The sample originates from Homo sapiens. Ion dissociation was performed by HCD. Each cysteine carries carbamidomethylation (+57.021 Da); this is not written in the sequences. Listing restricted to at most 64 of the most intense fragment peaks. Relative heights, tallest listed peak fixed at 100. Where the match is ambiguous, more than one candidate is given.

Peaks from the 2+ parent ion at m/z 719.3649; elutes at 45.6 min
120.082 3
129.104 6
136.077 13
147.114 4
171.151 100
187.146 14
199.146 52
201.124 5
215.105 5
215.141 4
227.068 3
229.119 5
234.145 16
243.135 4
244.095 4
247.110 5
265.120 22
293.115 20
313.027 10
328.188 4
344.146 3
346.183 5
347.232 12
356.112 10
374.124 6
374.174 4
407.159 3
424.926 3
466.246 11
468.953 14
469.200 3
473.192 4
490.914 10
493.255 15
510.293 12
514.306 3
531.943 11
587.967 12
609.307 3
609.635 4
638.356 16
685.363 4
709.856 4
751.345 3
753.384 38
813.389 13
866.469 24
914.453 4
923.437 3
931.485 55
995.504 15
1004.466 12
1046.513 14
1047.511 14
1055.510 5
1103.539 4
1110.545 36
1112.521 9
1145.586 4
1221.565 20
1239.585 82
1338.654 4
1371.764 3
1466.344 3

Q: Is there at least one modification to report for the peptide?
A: No modification to report.

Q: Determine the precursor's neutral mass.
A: With 1.00728 as the proton mass, (m/z − 1.00728) × 2 = 1436.715 Da.

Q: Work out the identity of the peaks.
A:
147.114  y1
234.145  y2
347.232  y3
510.293  y4
638.356  y5
753.384  y6
866.469  y7
995.504  y8
1110.545  y9
1239.585  y10
1338.654  y11
199.146  b2
328.188  b3
129.104  y1-H2O
1221.565  y10-H2O
171.151  a2
201.124  internal LS
215.141  internal EI-CO
229.119  internal VE
243.135  internal EI
244.095  internal DQ
344.146  internal VED
356.112  internal EDE-H2O
374.124  internal EDE
407.159  internal DQY
473.192  internal VEDE
136.077  imm. Y

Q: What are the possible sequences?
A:
1. VVEDEIDQYLSK (99%)

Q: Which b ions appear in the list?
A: b2 and b3.

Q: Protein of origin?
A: Nuclear protein localization protein 4 homolog (NPLOC4, Q8TAT6), residues 105 to 116.

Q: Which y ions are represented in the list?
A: y1, y2, y3, y4, y5, y6, y7, y8, y9, y10 and y11.

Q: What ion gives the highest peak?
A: Assignment for m/z 171.151: a2, i.e. the first 2 residues (VV), charge 1+, minus CO.